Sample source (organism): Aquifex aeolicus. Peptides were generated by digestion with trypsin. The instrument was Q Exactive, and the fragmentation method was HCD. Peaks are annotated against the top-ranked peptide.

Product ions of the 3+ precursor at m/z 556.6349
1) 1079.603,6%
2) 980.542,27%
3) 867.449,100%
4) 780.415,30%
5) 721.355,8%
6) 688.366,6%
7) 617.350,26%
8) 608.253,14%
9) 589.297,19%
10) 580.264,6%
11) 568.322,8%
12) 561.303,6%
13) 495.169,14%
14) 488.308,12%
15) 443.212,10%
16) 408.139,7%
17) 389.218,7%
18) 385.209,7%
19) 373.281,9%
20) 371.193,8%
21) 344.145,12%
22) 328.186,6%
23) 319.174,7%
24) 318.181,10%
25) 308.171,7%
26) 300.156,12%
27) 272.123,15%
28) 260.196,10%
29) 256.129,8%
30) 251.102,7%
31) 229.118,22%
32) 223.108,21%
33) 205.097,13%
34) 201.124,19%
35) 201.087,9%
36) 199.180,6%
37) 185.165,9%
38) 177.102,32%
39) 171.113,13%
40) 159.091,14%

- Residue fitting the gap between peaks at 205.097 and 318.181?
  Gap of 113.084 observed, consistent with residue mass 113.084 for leucine or isoleucine (L/I).

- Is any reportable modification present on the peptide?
  No, nothing to report.

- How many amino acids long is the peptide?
  Residues: 15.

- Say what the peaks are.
  a2 177.10, internal AE 201.09, internal IS 201.12, b2 205.10, internal SY-CO 223.11, internal EV 229.12, internal SY 251.10, y2 260.20, internal AAE 272.12, internal AEV 300.16, b3 318.18, internal AAEV 371.19, y3 373.28, internal IAAE 385.21, b4 389.22, internal YED 408.14, y4 488.31, internal SYED 495.17, a6 561.30, b6 589.30, y5 617.35, b7 688.37, y6 780.42, y7 867.45, y9 1079.60

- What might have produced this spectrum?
  GFIAAEVISYEDLIK
Estimated confidence: secure

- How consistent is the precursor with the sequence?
  The calculated m/z is 556.6345, so the error is +0.6 ppm.